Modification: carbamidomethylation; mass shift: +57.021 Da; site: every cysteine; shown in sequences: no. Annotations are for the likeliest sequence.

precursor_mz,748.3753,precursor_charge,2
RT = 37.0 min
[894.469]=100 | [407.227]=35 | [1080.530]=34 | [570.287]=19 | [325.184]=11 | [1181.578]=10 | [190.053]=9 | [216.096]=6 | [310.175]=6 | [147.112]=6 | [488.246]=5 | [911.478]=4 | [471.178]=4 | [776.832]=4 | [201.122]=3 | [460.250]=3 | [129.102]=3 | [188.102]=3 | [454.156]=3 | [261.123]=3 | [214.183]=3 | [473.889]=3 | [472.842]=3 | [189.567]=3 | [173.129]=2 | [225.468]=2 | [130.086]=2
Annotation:
129.102: y1-H2O
130.086: y1-NH3
147.112: y1
173.129: a2
188.102: int. NT-CO
201.122: b2
216.096: int. NT
261.123: int. YP
310.175: y2
325.184: int. PVQ
407.227: y3
488.246: int. PVQY
570.287: y4
894.469: y7
1080.530: y9
1181.578: y10
Call: LSNTGEPVQYPYK
Confidence in the match: 99%
Lower-ranked matches: none
Modifications: none; Formula: C68H102N16O22; Calculated monoisotopic mass: 1494.7355 Da; Precursor mass error: +0.4 ppm; Bond coverage: 8 of 12; Source protein: Enoyl reductase (ER) domain-containing protein (GSPATT00015560001, A0DCB5); Protein positions: 63-75; Species: Paramecium tetraurelia; Peptide ends: one end was not made by the enzyme; Order taken from the database: L1-S2, G5-E6, P7-Q9

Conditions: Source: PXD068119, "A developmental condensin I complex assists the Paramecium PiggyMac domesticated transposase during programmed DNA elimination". The sample originates from Paramecium tetraurelia. The enzyme used for digestion was trypsin. The instrument in this experiment was timsTOF Pro 2.